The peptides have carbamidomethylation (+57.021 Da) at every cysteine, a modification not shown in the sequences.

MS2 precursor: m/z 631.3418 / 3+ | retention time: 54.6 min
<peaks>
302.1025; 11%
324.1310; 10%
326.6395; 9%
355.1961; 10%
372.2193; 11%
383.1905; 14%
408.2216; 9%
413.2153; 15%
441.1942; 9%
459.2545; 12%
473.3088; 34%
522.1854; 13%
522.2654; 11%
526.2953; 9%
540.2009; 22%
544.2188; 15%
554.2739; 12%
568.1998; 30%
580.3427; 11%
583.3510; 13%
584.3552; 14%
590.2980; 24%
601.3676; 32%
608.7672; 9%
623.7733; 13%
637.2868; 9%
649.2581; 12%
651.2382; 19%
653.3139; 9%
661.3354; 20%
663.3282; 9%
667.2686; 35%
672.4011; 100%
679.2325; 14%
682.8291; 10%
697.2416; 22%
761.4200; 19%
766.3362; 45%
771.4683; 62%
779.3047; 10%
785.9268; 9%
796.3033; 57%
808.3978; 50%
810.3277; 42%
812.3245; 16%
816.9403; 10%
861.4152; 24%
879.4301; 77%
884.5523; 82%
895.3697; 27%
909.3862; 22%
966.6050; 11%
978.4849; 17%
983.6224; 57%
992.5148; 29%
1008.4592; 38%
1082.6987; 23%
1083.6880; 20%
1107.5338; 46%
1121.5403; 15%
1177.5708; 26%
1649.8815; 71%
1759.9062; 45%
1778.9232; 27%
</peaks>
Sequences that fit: {"LEEDGEHVVLVAQGGVIK": "99%"}
PTMs: none | Chemical formula: C83H138N22O28 | Bonds covered: 10 of 17 | Protein: Versican core protein (vcanb, A0ABM3CH16) | Protein positions: 83-100 | Order not fixed by the main ion series: E3-G5, E6-H7, G14-K18
Annotated peaks:
473.31 → y5+
601.37 → y6+
672.40 → y7+
771.47 → y8+
884.55 → y9+
983.62 → y10+
1082.70 → y11+
1649.88 → y16+
1778.92 → y17+
544.22 → b5+
810.33 → b7+
909.39 → b8+
1008.46 → b9+
1121.54 → b10+
966.61 → y10-NH3+
816.94 → y16-NH3++
808.40 → b16-NH3++
324.13 → GEH internal
Probably co-isolated: GPDLAFAMSGPAK [z=2] - b4+ 383.19, y5+ 459.25, y6+ 590.30, y7+ 661.34, y9+ 879.43, y10+ 992.51

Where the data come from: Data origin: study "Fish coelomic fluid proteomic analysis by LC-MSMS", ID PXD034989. Protease: trypsin. Spectra were acquired on timsTOF Pro.